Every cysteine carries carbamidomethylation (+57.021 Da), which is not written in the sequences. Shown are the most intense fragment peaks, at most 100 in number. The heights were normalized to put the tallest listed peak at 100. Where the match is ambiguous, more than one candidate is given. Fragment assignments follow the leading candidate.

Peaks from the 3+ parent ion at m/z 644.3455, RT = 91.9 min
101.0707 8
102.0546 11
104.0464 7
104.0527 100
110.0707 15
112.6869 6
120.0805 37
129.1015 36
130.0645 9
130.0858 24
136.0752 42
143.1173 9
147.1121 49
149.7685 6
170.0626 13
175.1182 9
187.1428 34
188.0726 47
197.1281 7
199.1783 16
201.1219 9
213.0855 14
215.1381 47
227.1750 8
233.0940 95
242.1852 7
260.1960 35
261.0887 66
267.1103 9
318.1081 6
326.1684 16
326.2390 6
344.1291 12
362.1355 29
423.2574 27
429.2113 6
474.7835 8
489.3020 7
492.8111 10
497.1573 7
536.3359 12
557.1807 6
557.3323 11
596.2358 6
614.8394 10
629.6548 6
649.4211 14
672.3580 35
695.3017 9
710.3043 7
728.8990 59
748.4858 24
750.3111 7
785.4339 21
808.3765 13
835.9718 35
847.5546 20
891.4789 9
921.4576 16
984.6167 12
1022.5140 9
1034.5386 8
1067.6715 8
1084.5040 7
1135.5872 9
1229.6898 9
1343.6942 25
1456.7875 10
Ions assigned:
m/z 147.11: y(1)
m/z 260.20: y(2)
m/z 423.26: y(3)
m/z 536.34: y(4)
m/z 649.42: y(5)
m/z 748.49: y(6)
m/z 847.55: y(7)
m/z 984.62: y(8)
m/z 492.81: y(8)^2
m/z 557.33: y(9)^2
m/z 614.84: y(10)^2
m/z 1343.69: y(11)
m/z 672.36: y(11)^2
m/z 1456.79: y(12)
m/z 728.90: y(12)^2
m/z 785.43: y(13)^2
m/z 835.97: y(14)^2
m/z 261.09: b(2)
m/z 362.14: b(3)
m/z 129.10: y(1)-H2O
m/z 130.09: y(1)-NH3
m/z 242.19: y(2)-H2O
m/z 891.48: y(15)-H2O^2
m/z 344.13: b(3)-H2O
m/z 233.09: a(2)
m/z 187.14: TL-CO internal
m/z 197.13: TL-H2O internal
m/z 199.18: LI-CO internal
m/z 215.14: TL internal
m/z 227.18: LI internal
m/z 326.24: VLL internal
m/z 489.30: VLLY internal
m/z 497.16: DDEH internal
m/z 102.05: immonium E
m/z 104.05: immonium M
m/z 110.07: immonium H
m/z 136.08: immonium Y
Proposed peptides:
1) METLIDDEHVVLLYLK - 99%
Mods: none
Mass error: +1.3 ppm
Bond coverage: 14 of 15
Measured neutral mass: 1930.015 Da
Order taken from the database: M1-E2

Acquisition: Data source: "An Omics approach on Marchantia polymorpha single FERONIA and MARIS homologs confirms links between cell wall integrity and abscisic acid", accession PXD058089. Sample: Marchantia polymorpha. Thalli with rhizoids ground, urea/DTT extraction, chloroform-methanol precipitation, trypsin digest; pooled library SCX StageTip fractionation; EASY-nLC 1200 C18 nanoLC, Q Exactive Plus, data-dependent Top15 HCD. The sample: run type: fraction series; material: thallus with rhizoids; pooled conditions: Tak-1, Tak-2, Mpfer-1, Mpmri-1; extract: strong cation exchange fractionation; fraction: SCX fraction 8. Digestion enzyme: trypsin. Measured on Q Exactive Plus (HCD).